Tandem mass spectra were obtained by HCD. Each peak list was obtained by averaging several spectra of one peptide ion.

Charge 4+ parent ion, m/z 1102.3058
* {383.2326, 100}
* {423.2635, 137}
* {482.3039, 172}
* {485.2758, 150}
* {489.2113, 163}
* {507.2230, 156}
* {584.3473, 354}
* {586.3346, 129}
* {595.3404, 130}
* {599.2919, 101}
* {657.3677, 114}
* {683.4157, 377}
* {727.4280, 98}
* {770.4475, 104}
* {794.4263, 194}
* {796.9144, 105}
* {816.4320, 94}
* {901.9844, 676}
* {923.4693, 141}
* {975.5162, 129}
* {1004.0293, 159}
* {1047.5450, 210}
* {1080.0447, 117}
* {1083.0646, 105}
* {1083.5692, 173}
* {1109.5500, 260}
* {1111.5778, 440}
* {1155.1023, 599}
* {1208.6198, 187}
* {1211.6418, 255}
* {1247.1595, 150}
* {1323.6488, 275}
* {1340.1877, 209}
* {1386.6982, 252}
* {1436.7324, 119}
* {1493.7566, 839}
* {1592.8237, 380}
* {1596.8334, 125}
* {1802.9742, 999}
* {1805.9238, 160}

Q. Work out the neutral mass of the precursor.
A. 4405.194 Da, i.e. (m/z − 1.00728) × 4.

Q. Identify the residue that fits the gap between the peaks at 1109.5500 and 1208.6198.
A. The step is 99.0698; valine (V) has residue mass 99.0684 and matches it.

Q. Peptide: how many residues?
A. The peptide is 42 residues long.

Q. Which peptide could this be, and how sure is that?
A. GDKLAVVSTANQDSPLMGEAISGASGFPIVGLDVWEHAYYLK
Certainty: 99%

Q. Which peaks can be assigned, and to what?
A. 423.2635 y3 | 485.2758 b5 | 584.3473 b6 | 586.3346 y4 | 599.2919 int PLMGEA | 657.3677 y5 | 683.4157 b7 | 770.4475 b8 | 794.4263 y6 | 796.9144 y13²⁺ | 901.9844 y15²⁺ | 923.4693 y7 | 975.5162 y16²⁺ | 1004.0293 y17²⁺ | 1047.5450 y18²⁺ | 1083.0646 y19²⁺ | 1083.5692 y19²⁺ 13C | 1109.5500 y8 | 1111.5778 y20²⁺ | 1155.1023 y21²⁺ | 1208.6198 y9 | 1211.6418 y22²⁺ | 1247.1595 y23²⁺ | 1323.6488 y10 | 1340.1877 y25²⁺ | 1386.6982 b14 | 1436.7324 y11 | 1493.7566 y12 | 1592.8237 y13 | 1596.8334 b16 | 1802.9742 y15

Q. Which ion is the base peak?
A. The m/z 1802.9742 peak is y15, meaning the last 15 residues (PIVGLDVWEHAYYLK), charge 1+.

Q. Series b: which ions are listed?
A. b5, b6, b7, b8, b14 and b16.

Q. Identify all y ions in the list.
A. y3, y4, y5, y6, y7, y8, y9, y10, y11, y12, y13, y15, y16, y17, y18, y19, y20, y21, y22, y23 and y25.

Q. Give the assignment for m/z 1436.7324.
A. What appears at m/z 1436.7324 is y11, namely the last 11 residues (LDVWEHAYYLK), charge 1+.